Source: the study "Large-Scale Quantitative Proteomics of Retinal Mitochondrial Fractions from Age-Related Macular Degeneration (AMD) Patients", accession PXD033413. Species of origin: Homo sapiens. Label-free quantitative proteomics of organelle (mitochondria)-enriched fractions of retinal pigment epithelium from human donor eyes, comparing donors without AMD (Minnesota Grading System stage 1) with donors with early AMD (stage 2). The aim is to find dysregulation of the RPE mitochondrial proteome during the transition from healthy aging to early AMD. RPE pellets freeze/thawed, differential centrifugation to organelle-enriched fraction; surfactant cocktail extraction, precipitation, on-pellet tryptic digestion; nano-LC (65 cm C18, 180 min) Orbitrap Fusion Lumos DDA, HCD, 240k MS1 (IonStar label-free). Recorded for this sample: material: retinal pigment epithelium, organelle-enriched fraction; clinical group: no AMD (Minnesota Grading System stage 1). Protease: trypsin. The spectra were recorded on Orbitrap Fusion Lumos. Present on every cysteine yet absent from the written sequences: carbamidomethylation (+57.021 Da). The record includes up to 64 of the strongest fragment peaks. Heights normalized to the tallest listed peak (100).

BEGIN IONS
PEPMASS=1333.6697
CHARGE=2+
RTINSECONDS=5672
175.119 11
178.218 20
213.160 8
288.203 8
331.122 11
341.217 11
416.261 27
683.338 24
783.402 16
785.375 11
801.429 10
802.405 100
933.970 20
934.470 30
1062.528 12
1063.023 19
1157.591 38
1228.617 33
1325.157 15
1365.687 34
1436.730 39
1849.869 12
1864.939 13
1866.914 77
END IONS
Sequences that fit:
  LVQSDGTVPFWAHAGNAIPSSDQIR - confident, 99%
Mods: none | Formula: C118H180N34O37 | Error: -0.0 ppm | Intensity explained: 95% | Cleavages seen: 12 of 24 | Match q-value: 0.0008 | From protein: Protein ERGIC-53 (LMAN1, P49257) | Protein positions: 57-81 | Taxon: Homo sapiens | Observed mass: 2665.325 Da | Termini: one end was not made by the enzyme | Residues whose order the peaks leave open: L1-V2, S4-D5, G6-V8, P9-W11, G15-I18, P19-D22
Fragment ions: 175.119 y1, 288.203 y2, 416.261 y3, 802.405 y7, 1157.591 y11, 1228.617 y12, 1365.687 y13, 683.338 y13++, 1436.730 y14, 1866.914 y17, 933.970 y17++, 1062.528 y20++, 213.160 b2, 341.217 b3, 1864.939 b18, 785.375 y7-NH3, 1849.869 y17-NH3, 783.402 b8-NH3, 1325.157 prec-NH3++, 331.122 internal-QSD, 934.470 y17++ isotope, 1063.023 y20++ isotope